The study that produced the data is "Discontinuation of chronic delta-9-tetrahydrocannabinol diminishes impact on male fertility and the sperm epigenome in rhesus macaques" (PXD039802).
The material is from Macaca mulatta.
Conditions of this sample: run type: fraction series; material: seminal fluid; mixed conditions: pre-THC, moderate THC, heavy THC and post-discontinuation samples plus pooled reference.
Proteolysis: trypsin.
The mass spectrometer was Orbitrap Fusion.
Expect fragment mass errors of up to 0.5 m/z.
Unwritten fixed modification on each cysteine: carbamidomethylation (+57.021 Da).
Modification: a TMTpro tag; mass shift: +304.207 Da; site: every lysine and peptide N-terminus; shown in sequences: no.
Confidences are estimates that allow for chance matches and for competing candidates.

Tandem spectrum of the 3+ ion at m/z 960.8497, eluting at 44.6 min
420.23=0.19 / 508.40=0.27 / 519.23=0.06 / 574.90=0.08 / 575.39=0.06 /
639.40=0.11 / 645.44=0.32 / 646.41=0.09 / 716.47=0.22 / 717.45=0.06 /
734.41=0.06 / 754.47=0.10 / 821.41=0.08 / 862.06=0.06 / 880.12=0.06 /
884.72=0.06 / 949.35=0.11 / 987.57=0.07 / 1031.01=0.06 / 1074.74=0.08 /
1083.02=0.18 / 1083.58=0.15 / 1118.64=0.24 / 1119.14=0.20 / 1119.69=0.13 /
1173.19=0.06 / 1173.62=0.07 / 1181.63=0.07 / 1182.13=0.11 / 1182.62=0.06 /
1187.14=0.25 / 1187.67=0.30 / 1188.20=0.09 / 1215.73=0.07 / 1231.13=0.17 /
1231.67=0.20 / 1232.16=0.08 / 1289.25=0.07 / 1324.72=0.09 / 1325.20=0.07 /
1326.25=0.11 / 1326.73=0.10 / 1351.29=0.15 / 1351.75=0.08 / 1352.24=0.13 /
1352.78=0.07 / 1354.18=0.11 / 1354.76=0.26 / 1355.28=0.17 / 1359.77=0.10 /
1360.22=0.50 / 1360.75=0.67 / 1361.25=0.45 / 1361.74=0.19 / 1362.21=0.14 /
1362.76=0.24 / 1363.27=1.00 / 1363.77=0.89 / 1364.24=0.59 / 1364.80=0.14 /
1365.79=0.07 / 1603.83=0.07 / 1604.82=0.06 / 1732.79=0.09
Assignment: DVSQSSSYSQTEEKAHGK, confident
PTMs: only the fixed ones; Elemental formula: C104[13C]21H201N27[15N]6O43; Bonds covered: 12 of 17; Source protein: Semenogelin II (A0A5F8AN13); Organism: Macaca mulatta; Order not shown by the fragments: S3-Q4, S6-Y8, S9-Q10, T11-E12
Annotation:
y3: 645.44
y2: 508.40
b16++: 1187.14
b15++: 1118.64
y4: 716.47
b1: 420.23
b14++: 1083.02
y17++: 1231.13
y6++: 639.40
y8++: 754.47
b13: 1732.79
y3 isotope: 646.41
y5++: 574.90
b5: 821.41
b12: 1603.83
y16++: 1181.63
b17++: 1215.73
b2: 519.23
b12 isotope: 1604.82
y13++: 1031.01
y10++: 862.06
b4: 734.41